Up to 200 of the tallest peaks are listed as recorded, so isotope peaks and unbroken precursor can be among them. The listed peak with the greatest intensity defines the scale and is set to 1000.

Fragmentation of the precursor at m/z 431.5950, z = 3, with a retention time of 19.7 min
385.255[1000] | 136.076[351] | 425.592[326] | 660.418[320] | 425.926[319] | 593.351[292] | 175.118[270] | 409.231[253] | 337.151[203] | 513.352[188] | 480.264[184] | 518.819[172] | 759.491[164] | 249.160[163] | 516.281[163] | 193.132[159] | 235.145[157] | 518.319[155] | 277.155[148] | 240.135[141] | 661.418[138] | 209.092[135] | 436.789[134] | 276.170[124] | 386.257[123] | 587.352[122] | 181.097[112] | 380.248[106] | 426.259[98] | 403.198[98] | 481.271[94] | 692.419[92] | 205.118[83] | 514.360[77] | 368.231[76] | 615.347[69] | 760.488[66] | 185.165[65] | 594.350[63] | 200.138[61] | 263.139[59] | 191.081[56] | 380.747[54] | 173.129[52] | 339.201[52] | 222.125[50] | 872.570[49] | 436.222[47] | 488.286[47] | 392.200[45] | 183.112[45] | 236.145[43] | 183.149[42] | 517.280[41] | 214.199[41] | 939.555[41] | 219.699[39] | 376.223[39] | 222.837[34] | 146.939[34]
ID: EKYLVFKPLR
Estimated confidence: 99%
Mods: none
Molecular formula: C63H101N15O14
Explained intensity: 67%
Bond coverage: 7 of 9
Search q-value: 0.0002
Measured neutral mass: 1291.763 Da
Fragment annotation: 136.076: Imm-Y; 175.118: y1; 193.132: y3++; 240.135: b2-H2O; 249.160: internal YL-CO; 276.170: internal FK; 277.155: internal YL; 368.231: y3-NH3; 376.223: internal YLV; 380.248: y6++; 380.747: y6++ M+1; 385.255: y3; 386.257: y3 M+1; 403.198: b3-H2O; 425.592: prec-H2O+++; 425.926: prec-H2O+++ M+1; 426.259: prec-H2O+++ M+2; 436.789: y7++; 513.352: y4; 514.360: y4 M+1; 516.281: b4-H2O; 517.280: b4-H2O M+1; 518.319: y8++; 518.819: y8++ M+1; 615.347: b5-H2O; 660.418: y5; 661.418: y5 M+1; 759.491: y6; 760.488: y6 M+1; 872.570: y7

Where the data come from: Proteins were digested with trypsin. Data were collected with HCD fragmentation on Orbitrap Exploris 240.